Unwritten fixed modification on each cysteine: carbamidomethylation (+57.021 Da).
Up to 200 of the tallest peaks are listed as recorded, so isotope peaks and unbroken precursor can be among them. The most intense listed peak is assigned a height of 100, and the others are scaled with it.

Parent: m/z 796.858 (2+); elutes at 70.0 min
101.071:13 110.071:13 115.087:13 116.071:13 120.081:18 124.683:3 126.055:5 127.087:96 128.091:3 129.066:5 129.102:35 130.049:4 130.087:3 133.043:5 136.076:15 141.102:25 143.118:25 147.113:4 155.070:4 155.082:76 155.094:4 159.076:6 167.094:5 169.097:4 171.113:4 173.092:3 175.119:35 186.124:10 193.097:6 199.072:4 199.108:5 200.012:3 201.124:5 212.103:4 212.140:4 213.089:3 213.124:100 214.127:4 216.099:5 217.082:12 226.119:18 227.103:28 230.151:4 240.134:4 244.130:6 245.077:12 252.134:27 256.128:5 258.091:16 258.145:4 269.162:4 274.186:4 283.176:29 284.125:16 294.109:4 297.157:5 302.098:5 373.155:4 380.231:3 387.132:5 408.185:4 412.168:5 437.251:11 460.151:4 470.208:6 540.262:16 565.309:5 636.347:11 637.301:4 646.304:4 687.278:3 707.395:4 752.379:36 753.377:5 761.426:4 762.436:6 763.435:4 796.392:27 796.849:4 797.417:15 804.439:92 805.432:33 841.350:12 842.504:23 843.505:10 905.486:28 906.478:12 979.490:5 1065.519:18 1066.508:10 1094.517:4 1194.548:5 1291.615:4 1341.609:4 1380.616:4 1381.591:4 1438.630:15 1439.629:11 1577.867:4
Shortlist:
- DEGPECTPAAQYVR 0.99
Modifications: only the fixed ones
Calculated monoisotopic mass: 1591.6937 Da
Bond coverage: 11 of 13
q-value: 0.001
From protein: Desmocollin-3 (DSC3, Q14574)
Residues: 466-479
Neutral mass: 1591.701 Da
Cleavage: one end was not made by the enzyme
What each peak is: 101.071: Q immonium, 133.043: C(cam) immonium, 136.076: Y immonium, 175.119: y1, 217.082: a2, 240.134: internal-PAA, 245.077: b2, 274.186: y2, 284.125: internal-EGP, 302.098: b3, 387.132: internal-PEC, 437.251: y3, 565.309: y4, 636.347: y5, 637.301: y11-H2O++, 646.304: y11++, 804.439: y7, 905.486: y8, 1065.519: y9, 1194.548: y10, 1291.615: y11

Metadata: Derived from Homo sapiens. Tape-stripped stratum corneum; RapiGest extraction with sonication and heating, TCEP reduction, iodoacetamide alkylation, trypsin digestion, Oasis HLB desalting; label-free LC-MS/MS on Q Exactive. Recorded for this sample: material: skin stratum corneum (tape strip); clinical group: actinic keratosis lesion. The proteins underwent trypsin digestion. Instrument: Q Exactive; fragmentation: HCD.